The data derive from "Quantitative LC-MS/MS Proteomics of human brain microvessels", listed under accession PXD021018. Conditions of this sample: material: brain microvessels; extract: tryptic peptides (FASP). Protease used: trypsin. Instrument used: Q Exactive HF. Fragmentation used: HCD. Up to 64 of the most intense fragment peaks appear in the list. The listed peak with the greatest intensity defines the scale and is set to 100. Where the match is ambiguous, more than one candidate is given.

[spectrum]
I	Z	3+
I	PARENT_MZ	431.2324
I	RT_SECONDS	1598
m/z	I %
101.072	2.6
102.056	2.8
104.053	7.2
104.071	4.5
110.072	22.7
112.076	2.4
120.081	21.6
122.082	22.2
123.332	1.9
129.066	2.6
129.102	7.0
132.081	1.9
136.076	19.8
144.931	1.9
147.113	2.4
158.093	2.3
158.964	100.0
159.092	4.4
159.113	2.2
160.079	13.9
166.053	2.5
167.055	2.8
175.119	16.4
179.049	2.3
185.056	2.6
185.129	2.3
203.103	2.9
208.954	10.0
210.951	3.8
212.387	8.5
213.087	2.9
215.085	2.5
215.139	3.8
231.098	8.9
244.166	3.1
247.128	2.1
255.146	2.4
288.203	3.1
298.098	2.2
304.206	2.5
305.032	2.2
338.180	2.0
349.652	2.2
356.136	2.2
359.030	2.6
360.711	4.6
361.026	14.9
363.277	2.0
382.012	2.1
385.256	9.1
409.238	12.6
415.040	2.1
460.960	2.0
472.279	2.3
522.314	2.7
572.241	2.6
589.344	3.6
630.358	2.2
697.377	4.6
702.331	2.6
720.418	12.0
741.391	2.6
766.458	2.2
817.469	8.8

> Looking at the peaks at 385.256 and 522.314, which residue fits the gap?
The step is 137.058; histidine (H) has residue mass 137.059 and matches it.

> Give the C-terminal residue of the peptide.
Arginine (R)

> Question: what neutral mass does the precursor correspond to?
Take the m/z, subtract 1.00728, multiply what remains by 3, and you get 1290.675 Da.

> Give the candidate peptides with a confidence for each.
{"MTELPPTHPIR": 0.99}

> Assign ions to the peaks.
175.119 (y(1)); 288.203 (y(2)); 385.256 (y(3)); 522.314 (y(4)); 720.418 (y(6)); 360.711 (y(6)²⁺); 817.469 (y(7)); 409.238 (y(7)²⁺); 158.093 (y(1)-NH3); 215.085 (b(2)-H2O); 102.056 (imm(E)); 104.053 (imm(M)); 110.072 (imm(H))

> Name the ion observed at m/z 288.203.
The signal at m/z 288.203 is annotated y(2): the last 2 residues (IR), charge 1+.

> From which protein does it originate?
14-3-3 protein epsilon (YWHAE, P62258), residues 160 to 170.